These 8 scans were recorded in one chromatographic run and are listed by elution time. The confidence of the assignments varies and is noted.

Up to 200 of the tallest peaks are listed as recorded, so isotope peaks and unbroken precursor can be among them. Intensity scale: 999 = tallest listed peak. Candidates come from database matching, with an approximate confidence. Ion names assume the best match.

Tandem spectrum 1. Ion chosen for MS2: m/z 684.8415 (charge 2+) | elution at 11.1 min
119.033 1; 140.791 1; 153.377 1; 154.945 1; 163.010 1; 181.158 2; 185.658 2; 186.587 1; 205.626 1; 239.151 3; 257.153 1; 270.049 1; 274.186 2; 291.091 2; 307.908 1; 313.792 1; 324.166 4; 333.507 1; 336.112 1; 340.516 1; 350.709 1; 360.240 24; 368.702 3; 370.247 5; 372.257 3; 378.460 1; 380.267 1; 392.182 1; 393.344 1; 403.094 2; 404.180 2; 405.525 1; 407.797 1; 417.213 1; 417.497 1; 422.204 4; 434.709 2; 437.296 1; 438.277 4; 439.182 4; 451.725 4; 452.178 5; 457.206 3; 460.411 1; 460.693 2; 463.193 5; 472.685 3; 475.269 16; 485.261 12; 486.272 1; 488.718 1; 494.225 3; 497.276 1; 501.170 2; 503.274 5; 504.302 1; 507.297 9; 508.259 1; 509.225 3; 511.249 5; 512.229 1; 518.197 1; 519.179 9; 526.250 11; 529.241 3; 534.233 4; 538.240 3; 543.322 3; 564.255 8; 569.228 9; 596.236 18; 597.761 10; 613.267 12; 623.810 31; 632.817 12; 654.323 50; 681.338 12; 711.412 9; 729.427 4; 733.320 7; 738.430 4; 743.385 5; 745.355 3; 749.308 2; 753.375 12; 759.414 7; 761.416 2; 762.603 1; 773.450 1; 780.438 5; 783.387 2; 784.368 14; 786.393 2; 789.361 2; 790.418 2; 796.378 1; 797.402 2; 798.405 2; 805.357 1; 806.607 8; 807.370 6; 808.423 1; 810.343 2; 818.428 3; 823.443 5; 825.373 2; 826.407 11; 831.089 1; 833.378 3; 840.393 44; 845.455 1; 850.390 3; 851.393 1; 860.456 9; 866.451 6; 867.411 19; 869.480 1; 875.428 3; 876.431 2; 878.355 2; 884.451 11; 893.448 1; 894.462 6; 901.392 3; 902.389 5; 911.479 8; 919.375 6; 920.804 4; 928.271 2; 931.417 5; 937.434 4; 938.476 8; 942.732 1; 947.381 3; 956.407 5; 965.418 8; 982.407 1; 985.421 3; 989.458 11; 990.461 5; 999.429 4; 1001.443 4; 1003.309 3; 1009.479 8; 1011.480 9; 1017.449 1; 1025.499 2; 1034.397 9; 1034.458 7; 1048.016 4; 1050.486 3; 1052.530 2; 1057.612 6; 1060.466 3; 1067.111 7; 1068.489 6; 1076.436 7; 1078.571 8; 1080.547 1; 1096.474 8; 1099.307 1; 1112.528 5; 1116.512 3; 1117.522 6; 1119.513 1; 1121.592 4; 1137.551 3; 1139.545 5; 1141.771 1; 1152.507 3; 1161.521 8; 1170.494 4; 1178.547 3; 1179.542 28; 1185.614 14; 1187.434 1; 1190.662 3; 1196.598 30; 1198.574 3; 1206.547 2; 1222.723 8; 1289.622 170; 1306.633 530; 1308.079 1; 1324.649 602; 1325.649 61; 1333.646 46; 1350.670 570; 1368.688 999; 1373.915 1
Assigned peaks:
mz,ion
239.15,b2-H2O
360.24,y3
370.25,b3
475.27,y4
509.23,b4
759.41,y7
860.46,y8
982.41,y9-NH3
999.43,y9
1112.53,y10
1137.55,b10
1368.69,precursor
Interpretation: KQLDTLGNDKGR plus an aluminium ion in place of three protons (+23.958 Da), site not determined
Probability correct: 0.25

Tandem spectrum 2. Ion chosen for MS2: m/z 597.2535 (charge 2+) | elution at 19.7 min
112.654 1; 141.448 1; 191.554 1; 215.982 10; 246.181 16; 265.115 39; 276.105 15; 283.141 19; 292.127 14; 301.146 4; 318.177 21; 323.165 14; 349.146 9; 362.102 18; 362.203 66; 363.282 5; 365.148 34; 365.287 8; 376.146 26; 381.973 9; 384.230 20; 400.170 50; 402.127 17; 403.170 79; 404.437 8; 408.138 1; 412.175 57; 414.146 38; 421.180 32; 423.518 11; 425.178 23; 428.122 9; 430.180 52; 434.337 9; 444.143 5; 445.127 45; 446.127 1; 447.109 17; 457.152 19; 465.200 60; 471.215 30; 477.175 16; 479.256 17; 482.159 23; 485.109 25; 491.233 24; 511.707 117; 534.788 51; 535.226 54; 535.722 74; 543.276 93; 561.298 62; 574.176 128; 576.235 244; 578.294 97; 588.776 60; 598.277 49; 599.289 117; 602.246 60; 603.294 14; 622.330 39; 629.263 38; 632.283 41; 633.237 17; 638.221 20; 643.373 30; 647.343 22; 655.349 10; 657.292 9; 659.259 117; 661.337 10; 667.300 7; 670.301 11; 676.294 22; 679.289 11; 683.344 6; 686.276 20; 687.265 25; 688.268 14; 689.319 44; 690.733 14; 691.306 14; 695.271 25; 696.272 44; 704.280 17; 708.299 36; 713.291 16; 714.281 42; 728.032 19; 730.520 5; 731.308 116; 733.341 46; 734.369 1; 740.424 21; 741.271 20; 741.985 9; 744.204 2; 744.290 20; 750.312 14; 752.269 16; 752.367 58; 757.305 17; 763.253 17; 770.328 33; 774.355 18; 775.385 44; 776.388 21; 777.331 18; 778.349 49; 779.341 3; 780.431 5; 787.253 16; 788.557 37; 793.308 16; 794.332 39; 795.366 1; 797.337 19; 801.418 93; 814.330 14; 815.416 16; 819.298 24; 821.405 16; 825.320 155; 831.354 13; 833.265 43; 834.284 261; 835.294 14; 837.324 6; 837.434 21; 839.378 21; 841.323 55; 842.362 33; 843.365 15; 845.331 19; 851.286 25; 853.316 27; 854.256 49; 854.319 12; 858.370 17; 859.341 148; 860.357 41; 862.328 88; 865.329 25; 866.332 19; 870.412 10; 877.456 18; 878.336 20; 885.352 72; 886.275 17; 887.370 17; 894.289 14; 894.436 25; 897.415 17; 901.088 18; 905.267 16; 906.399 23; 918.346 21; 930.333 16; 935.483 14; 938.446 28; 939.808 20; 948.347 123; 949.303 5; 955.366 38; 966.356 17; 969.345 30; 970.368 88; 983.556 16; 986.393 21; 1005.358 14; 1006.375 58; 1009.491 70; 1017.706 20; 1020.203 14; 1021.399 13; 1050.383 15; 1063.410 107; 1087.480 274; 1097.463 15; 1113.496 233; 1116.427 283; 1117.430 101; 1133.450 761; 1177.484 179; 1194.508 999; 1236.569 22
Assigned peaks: -
Interpretation: no reliable match

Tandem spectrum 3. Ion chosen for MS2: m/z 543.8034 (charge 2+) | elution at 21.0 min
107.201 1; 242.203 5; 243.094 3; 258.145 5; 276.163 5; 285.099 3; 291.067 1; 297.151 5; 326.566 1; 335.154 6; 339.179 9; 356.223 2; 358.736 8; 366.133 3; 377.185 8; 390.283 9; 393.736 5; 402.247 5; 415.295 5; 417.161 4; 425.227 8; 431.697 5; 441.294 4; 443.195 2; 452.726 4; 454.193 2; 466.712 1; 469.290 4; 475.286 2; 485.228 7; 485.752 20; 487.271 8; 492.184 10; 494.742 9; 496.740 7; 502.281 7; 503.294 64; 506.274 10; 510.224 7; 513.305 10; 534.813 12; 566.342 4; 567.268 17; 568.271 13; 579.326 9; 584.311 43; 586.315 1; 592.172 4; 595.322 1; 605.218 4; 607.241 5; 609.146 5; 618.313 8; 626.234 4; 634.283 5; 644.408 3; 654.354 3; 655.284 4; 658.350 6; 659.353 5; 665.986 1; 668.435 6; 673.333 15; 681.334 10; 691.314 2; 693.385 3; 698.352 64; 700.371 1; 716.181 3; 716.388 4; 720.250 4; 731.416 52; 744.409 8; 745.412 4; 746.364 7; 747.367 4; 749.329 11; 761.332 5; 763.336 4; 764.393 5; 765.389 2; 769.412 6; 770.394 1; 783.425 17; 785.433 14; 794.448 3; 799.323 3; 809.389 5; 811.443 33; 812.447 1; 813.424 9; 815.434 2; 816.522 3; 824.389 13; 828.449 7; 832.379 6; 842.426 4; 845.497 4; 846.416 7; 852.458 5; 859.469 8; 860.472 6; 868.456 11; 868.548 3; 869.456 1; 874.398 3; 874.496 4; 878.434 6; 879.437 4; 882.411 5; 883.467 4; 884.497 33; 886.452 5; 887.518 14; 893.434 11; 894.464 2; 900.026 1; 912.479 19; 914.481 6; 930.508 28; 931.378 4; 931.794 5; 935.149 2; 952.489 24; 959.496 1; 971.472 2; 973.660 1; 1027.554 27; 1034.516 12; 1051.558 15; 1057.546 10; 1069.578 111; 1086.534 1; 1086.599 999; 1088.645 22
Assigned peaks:
mz,ion
276.16,y2
339.18,b3-NH3
441.29,a4
469.29,b4
503.29,y4
584.31,b5
618.31,y5
681.33,b6-NH3
698.35,b6
731.42,y6
811.44,b7
812.45,b7 isotope
842.43,y7-NH3
859.47,y7
860.47,y7 isotope
884.50,a8
894.46,b8-H2O
912.48,b8
930.51,y8
1086.60,precursor
Interpretation: RAQIDNLTR
Probability correct: 0.99
Mods: none; Elemental formula: C44H79N17O15; Monoisotopic mass: 1085.5942 Da; Share of listed intensity explained: 64%; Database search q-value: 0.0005

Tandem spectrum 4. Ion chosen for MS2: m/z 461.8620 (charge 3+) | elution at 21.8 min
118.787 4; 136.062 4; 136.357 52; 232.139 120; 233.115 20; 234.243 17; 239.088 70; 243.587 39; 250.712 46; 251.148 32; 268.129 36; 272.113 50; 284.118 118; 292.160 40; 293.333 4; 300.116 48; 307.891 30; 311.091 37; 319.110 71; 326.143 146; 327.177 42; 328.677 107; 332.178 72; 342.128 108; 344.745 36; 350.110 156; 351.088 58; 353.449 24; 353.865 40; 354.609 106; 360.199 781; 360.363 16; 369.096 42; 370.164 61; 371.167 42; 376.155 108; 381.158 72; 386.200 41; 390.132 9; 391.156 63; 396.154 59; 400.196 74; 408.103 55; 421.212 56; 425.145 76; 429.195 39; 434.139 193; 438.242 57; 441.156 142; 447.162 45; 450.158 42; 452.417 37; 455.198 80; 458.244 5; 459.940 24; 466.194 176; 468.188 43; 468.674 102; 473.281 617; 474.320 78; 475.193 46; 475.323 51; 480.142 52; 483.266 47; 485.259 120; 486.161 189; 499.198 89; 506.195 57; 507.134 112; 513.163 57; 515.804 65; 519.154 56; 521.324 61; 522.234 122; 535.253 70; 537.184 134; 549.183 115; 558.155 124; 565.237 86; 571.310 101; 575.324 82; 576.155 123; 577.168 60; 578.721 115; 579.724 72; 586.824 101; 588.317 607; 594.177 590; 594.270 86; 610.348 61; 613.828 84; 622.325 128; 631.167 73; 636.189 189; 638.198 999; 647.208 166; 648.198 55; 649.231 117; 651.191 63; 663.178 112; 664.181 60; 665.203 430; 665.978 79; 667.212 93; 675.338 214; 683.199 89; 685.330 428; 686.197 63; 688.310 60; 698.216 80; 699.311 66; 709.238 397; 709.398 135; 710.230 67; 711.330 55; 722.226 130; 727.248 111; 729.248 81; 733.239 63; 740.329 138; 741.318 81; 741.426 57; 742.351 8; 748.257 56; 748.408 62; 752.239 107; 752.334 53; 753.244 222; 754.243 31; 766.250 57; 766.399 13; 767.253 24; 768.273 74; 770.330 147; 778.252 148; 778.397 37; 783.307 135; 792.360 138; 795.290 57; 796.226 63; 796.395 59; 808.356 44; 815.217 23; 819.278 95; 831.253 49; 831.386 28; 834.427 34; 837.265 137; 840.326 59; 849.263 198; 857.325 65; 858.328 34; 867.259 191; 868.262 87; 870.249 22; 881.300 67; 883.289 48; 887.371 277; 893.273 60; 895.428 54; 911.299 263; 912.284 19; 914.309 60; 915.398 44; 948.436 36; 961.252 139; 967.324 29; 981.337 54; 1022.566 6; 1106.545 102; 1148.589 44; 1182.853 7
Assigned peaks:
mz,ion
232.14,y2
351.09,b3-H2O
360.20,y3
369.10,b3
473.28,y4
588.32,y5
638.20,b6
675.34,y6
709.24,b7
778.25,b8-H2O
893.27,b9-H2O
911.30,b9
Interpretation: TENPGDASDLQGR + an aluminium ion in place of three protons (+23.958 Da) (site open)
Probability correct: 0.90

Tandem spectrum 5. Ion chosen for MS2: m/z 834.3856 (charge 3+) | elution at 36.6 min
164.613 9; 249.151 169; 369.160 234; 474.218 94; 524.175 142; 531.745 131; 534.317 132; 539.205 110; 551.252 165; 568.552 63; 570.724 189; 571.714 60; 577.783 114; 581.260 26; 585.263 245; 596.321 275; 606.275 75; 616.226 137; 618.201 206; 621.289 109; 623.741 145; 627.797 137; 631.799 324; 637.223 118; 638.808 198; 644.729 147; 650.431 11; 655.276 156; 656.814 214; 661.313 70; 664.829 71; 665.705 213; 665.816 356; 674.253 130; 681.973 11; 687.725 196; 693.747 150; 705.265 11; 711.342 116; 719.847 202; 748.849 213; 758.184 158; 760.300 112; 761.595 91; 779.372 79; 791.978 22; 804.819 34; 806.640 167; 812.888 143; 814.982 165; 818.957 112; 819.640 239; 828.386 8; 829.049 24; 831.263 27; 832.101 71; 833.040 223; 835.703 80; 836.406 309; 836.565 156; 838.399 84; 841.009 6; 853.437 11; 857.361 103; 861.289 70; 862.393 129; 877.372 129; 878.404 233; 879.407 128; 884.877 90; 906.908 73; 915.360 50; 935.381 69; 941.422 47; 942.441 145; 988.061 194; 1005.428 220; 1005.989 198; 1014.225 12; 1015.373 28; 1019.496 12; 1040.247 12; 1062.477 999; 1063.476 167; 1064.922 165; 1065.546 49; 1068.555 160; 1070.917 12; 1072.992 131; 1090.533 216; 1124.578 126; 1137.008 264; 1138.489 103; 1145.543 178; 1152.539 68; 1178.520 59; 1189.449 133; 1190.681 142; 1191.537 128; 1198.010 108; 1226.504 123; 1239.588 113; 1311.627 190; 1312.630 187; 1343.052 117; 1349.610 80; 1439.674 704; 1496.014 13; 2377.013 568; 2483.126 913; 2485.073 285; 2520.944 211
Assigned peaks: -
Interpretation: unknown

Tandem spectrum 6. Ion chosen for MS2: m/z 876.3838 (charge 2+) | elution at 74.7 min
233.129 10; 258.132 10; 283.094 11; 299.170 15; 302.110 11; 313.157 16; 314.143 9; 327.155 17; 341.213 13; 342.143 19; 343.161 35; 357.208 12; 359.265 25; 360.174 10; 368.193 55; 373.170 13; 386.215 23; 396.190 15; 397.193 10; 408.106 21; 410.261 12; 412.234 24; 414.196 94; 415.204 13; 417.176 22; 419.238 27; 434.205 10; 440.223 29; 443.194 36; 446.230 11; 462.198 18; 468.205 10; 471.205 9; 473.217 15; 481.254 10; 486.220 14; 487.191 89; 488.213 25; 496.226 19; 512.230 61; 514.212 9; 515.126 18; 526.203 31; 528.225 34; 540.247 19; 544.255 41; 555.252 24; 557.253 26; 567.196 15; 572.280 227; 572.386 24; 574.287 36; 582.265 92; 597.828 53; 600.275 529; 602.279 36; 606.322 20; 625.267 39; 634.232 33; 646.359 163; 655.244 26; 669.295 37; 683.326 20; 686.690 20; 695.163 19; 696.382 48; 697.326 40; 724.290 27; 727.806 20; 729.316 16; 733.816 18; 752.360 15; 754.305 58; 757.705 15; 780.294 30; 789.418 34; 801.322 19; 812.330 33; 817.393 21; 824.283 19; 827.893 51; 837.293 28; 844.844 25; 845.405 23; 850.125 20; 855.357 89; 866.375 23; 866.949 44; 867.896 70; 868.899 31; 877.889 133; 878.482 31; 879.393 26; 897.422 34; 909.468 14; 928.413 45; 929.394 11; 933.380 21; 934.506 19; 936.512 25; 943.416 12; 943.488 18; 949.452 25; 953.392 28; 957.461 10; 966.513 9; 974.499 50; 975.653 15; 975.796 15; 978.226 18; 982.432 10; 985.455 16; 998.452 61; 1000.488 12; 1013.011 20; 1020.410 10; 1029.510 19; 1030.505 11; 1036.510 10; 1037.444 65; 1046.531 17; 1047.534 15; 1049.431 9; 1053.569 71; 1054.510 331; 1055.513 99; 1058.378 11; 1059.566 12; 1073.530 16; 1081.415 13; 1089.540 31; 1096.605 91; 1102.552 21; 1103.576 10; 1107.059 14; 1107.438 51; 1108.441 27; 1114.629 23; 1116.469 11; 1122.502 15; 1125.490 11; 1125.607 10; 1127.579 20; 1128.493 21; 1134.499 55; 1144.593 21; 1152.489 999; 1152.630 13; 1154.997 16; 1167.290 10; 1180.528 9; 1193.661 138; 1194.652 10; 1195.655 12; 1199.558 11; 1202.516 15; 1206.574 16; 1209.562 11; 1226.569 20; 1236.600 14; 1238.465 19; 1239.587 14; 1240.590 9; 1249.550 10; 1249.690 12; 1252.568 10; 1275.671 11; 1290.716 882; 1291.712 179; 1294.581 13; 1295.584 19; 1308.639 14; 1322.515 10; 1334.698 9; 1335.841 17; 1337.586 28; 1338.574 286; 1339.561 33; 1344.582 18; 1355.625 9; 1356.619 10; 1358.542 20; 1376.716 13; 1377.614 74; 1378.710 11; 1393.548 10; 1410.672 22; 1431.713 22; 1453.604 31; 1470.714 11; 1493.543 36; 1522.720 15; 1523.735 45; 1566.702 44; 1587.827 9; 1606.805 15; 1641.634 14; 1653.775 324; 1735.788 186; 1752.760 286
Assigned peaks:
mz,ion
299.17,b4
343.16,GGLD internal
396.19,b5-H2O
414.20,b5
526.20,y4
528.23,y9++
572.28,a6
582.27,b6-H2O
600.28,b6
625.27,y5
697.33,b7
754.31,y6
855.36,y7
879.39,b9-H2O
897.42,b9
957.46,y9-H3PO4
998.45,b10
1037.44,y9-H2O
1054.51,y10-H3PO4
1055.51,y10-H3PO4 isotope
1134.50,y10-H2O
1152.49,y10
1226.57,b12
1295.58,b13-H3PO4
1338.57,y11
1355.63,y12-H3PO4
1356.62,y12-H3PO4 isotope
1393.55,b13
1453.60,y12
1566.70,y13
Interpretation: AGGLDWPEATEVS(+79.97)PSR
Probability correct: 0.80
Other possibilities: AGGLDWPEATEVSPS(+79.97)R 0.20

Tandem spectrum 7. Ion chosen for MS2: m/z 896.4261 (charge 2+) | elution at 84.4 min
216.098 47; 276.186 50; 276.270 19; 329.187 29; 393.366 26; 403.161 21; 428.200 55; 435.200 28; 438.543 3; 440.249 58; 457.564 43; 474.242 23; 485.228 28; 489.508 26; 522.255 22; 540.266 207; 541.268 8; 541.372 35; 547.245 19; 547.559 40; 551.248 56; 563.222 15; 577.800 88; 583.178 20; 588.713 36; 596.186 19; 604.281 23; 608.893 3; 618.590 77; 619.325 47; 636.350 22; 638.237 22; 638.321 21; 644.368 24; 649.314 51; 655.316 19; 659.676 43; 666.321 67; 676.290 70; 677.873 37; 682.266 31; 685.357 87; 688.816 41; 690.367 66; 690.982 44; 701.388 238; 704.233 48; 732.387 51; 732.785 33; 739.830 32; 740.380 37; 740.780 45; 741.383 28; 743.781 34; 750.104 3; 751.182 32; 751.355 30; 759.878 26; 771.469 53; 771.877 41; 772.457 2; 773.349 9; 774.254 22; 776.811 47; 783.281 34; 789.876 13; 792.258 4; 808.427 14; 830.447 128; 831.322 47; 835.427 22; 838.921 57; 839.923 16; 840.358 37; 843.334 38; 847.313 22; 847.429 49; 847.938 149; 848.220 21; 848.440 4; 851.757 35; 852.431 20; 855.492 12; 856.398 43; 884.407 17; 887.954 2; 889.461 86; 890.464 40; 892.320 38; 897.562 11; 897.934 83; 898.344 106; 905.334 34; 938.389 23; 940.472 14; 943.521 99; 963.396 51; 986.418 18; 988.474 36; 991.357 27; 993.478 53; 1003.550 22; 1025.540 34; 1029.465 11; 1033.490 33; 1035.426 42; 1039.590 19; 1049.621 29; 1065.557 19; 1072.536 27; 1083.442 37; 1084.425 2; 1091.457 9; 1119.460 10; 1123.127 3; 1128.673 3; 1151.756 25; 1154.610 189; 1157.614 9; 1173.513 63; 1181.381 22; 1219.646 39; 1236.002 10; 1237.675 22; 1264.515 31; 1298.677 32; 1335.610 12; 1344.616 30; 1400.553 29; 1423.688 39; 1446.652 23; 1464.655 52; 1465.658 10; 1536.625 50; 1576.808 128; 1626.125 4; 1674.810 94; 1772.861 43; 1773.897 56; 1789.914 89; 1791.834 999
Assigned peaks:
mz,ion
329.19,y3
540.27,b5-H3PO4
541.27,b5-H3PO4 isotope
577.80,y11++
619.33,y12-H3PO4++
638.24,b5
644.37,y6
701.39,y7
740.38,y14-H3PO4++
751.36,b7-H3PO4
830.45,y8
831.32,b7-H2O
847.43,precursor-H3PO4++
943.52,y9
993.48,b9-H3PO4
1091.46,b9
1154.61,y11
1335.61,y12
1344.62,b12-H2O
1446.65,b13-NH3
1464.66,y13
1465.66,y13 isotope
1791.83,precursor
Interpretation: VDIET(+79.97)PNLEGTLTGPR
Probability correct: 0.99
Mods: phosphorylation on T5; Elemental formula: C73H123N20O30P; Monoisotopic mass: 1790.8452 Da; Share of listed intensity explained: 37%; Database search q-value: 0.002

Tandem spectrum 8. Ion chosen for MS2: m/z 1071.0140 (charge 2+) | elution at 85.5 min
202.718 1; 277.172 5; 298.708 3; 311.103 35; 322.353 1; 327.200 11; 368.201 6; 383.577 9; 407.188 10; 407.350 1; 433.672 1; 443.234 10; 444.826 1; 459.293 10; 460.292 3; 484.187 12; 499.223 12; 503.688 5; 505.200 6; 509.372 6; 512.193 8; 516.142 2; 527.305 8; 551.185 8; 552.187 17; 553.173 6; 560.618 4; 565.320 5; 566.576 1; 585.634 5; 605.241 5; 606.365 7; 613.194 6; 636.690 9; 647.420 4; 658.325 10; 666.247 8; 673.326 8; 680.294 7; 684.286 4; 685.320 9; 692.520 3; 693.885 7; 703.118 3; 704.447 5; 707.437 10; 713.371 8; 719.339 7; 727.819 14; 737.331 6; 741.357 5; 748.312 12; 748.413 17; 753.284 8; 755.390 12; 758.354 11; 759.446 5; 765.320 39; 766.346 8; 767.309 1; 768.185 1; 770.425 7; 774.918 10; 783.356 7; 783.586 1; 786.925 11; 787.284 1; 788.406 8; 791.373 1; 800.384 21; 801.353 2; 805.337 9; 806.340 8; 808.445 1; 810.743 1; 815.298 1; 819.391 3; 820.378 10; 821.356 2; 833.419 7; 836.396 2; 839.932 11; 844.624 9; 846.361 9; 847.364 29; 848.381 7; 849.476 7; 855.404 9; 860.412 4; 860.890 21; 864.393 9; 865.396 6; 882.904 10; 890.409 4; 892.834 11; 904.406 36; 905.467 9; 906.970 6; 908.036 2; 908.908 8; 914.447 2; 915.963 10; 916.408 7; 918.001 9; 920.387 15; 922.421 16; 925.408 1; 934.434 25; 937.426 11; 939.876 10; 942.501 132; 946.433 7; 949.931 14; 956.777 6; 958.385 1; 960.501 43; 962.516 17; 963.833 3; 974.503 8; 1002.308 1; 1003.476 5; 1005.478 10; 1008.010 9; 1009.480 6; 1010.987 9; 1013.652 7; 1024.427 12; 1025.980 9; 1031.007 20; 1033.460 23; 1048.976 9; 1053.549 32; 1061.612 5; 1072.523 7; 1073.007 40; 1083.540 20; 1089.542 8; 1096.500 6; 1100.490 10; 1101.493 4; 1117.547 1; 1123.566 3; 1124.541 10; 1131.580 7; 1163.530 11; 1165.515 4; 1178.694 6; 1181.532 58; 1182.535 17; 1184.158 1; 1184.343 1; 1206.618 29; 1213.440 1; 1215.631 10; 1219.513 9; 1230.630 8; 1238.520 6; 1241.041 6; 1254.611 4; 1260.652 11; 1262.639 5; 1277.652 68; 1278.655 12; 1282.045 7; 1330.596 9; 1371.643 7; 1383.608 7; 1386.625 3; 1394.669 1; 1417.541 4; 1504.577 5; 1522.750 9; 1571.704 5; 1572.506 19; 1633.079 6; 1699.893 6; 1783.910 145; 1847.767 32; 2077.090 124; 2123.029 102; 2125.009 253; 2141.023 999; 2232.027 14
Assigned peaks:
mz,ion
311.10,b2
459.29,y4
460.29,y4 isotope
505.20,b5-CH4SO
551.19,b5-H2O
666.25,b6
737.33,a7
765.32,b7
786.93,y14++
836.40,a8
847.36,b8-NH3
864.39,b8
865.40,b8 isotope
906.97,y17-H2O++
915.96,y17++
1206.62,y10
1277.65,y11
1278.66,y11 isotope
1383.61,b12
1699.89,y16-NH3
2141.02,precursor
Interpretation: YM(+15.99)NSGPVVAM(+31.99)VWEGLNVVK
Probability correct: 0.25
Other possibilities: YM(+15.99)NSGPVVAMVW(+31.99)EGLNVVK 0.10

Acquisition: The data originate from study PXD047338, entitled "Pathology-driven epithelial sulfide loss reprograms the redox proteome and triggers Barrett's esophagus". The sample was prepared from Homo sapiens. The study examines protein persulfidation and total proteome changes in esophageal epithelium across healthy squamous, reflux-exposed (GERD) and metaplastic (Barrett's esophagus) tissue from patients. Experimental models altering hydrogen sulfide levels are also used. Biopsies lysed in HEN buffer with NBF-Cl; persulfidated proteins enriched (dimedone-based switch) or total proteome after methanol/chloroform precipitation; trypsin digestion, HLB desalting; nanoLC C18 gradient, timsTOF Pro 2 PASEF DDA; PEAKS Online. Recorded for this sample: material: esophageal biopsy. Protease used: trypsin. Recorded on timsTOF Pro 2.